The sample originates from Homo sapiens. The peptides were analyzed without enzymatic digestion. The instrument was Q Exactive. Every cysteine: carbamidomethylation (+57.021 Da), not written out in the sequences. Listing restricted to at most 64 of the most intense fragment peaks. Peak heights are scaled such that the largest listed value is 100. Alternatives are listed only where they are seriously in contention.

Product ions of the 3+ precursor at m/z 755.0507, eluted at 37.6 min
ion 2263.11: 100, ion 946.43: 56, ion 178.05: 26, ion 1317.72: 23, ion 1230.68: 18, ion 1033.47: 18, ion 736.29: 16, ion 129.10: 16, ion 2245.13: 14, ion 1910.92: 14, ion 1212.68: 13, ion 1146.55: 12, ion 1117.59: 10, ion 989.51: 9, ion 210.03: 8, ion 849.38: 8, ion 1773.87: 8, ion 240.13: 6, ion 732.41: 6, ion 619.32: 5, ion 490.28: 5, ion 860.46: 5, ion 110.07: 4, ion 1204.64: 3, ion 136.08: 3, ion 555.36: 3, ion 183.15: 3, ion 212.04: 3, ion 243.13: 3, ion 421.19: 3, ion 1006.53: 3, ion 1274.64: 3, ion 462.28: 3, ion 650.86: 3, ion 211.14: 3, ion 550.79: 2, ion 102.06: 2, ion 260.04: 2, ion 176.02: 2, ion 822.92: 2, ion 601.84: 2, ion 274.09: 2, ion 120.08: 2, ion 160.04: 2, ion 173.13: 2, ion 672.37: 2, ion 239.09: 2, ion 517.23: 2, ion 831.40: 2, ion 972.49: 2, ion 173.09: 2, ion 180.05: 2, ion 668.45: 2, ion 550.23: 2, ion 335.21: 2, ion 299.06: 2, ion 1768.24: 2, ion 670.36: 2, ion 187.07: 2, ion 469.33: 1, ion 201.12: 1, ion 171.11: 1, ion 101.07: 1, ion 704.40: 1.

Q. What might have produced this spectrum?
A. (pyro)-QKLHELQEKLSPLGEEMRD - 99%

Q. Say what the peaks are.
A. 946.43: y8, 1317.72: b11, 1230.68: b10, 1033.47: y9, 736.29: y6, 1910.92: y16, 1212.68: b10-H2O, 1146.55: y10, 1117.59: b9, 989.51: b8, 849.38: y7, 1773.87: y15, 240.13: b2, 732.41: b6, 619.32: b5, 490.28: b4, 860.46: b7, 110.07: H immonium, 183.15: int PL-CO, 243.13: int EL, 421.19: y3, 1274.64: y11, 462.28: a4, 650.86: b11-NH3++, 211.14: int PL, 550.79: b9-NH3++, 102.06: E immonium, 822.92: y14++, 173.13: int LS-CO, 517.23: y9++, 972.49: b8-NH3, 550.23: y4, 335.21: b3-H2O, 187.07: int GE, 201.12: int LS, 171.11: int LG, 101.07: Q immonium, 704.40: a6

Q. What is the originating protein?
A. Apolipoprotein A-I (APOA1, P02647), residues 156 to 174.

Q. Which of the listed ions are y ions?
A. y3, y4, y6, y7, y8, y9, y10, y11, y14, y15 and y16.

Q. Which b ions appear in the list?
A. b2, b4, b5, b6, b7, b8, b9, b10 and b11.

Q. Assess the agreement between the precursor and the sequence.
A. Referenced to the computed m/z of 755.0511, the error is -0.5 ppm.